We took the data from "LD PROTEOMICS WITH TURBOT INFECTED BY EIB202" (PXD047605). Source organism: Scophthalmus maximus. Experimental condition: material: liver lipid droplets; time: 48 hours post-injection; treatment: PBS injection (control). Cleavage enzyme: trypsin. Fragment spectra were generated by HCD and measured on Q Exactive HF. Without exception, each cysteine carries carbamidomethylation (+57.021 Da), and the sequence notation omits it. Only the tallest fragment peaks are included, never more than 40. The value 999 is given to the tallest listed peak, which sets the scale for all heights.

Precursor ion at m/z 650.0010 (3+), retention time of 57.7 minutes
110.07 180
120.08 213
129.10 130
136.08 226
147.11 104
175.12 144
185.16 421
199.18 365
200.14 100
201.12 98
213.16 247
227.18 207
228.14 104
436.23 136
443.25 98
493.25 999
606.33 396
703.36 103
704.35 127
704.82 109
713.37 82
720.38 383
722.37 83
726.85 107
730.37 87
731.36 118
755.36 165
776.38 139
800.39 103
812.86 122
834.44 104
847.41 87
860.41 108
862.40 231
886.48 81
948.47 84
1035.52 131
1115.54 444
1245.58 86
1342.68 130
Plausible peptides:
1. LVEFHSSLSDLNLGFNR, confident
Chemical formula: C87H134N24O27
Error: -2.0 ppm
Explained intensity: 61%
Cleavages seen: 11 of 16
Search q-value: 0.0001
Residues the ladder does not order: L1-V2, E3-F4, H5-S6, S9-D10, F15-N16
Annotation:
110.07: Imm-H
120.08: Imm-F
175.12: y1
185.16: a2
200.14: int(LN-CO)
201.12: int(SL)
213.16: b2
228.14: int(LN)
436.23: y3
493.25: y4
606.33: y5
703.36: y6-NH3
713.37: b6
720.38: y6
730.37: y13++
800.39: b7
1035.52: y9
1115.54: b10
1342.68: b12